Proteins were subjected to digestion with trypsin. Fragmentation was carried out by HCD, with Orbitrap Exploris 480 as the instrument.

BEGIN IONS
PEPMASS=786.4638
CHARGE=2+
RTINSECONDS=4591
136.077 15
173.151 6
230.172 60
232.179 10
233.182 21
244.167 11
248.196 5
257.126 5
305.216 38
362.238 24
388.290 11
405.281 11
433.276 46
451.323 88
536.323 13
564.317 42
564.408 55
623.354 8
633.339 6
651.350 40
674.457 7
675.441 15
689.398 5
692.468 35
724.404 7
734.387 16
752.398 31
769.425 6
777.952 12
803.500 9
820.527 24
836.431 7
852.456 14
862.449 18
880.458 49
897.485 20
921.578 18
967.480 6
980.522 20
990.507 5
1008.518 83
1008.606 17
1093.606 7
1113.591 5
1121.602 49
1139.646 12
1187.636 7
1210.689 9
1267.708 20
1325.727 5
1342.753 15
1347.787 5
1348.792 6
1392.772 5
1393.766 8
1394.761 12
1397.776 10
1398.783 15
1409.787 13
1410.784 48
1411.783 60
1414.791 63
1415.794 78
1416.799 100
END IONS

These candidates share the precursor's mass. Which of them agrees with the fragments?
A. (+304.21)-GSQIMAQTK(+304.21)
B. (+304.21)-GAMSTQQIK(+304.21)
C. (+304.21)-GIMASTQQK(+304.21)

B
The counts of b and y ions that match are 4 for A, 16 for B and 4 for C.

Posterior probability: 0.99
Assignments:
internal QQ 257.126
intact tag 305.216
b1+ 362.238
a2+ 405.281
b2+ 433.276
y1+ 451.323
a3+ 536.323
b3+ 564.317
y2+ 564.408
a4+ 623.354
b4-H2O+ 633.339
b4+ 651.350
y3-H2O+ 674.457
y3-NH3+ 675.441
y3+ 692.468
a5+ 724.404
b5-H2O+ 734.387
b5+ 752.398
parent-NH3++ 777.952
y4-NH3+ 803.500
y4+ 820.527
b6-H2O+ 862.449
b6+ 880.458
y5+ 921.578
a7+ 980.522
b7-H2O+ 990.507
b7+ 1008.518
y6+ 1008.606
a8+ 1093.606
b8+ 1121.602
y7+ 1139.646
y8+ 1210.689